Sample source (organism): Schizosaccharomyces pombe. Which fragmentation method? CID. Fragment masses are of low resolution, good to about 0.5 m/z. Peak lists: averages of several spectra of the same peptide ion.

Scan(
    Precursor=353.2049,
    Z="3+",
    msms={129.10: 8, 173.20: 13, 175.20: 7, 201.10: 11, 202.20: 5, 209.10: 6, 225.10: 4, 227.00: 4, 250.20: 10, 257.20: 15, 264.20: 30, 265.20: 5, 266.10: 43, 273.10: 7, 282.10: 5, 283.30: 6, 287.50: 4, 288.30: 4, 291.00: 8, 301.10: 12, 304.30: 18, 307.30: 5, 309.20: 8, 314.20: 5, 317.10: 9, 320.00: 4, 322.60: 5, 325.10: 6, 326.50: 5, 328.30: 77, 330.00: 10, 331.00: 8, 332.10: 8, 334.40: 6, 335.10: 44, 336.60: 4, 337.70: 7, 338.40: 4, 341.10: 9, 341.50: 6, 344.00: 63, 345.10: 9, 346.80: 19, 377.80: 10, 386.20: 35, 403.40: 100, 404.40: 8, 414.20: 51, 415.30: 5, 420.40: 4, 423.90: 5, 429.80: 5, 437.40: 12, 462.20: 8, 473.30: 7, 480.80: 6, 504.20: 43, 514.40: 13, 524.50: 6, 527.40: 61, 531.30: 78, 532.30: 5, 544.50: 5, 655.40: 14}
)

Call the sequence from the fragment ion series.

Precursor m/z = 353.2049, charge = 3+, neutral mass = 1056.593 Da.

y series read C-terminus first; origin at water plus a proton (19.018):
y1 175.20: +156.18 = R
y2 304.30: +129.10 = E
y3 403.40: +99.10 = V
y4 531.30: +127.90 = K/Q
Between the last y ion and the whole peptide (MH+): 526.30 = unidentified residues

Take a proton (1.007) as the start and read the b series from the N-terminus:
b 301.10: +300.09 = a gap that could be H + Y, or N + W
b 414.20: +113.10 = L/I
b 527.40: +113.20 = L/I
b 655.40: +128.00 = K/Q
From the final b ion to the full peptide (MH+, water subtracted): 384.19 = unidentified residues

Putting the steps together: {300.09}LL(K/Q)VER. This is not a full sequence. L stands for leucine or isoleucine, which have the same mass.

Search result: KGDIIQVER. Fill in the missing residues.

300.09 Da is KGD, whose residues add up to 300.143.
Calculated mass 1056.593 Da; observed 1056.593 Da.

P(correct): 99%
Ion assignments:
| m/z | ion |
|---|---|
| 403.40 | y3 |
| 531.30 | y4 |
| 328.30 | b6++ |
| 527.40 | b5 |
| 414.20 | b4 |
| 266.10 | y4++ |
| 264.20 | b5++ |
| 304.30 | y2 |
| 257.20 | y4-H2O++ |
| 655.40 | b6 |
| 301.10 | b3 |
| 377.80 | b7++ |
| 404.40 | y3 M+1 |
| 175.20 | y1 |
| 532.30 | y4 M+1 |
| 415.30 | b4 M+1 |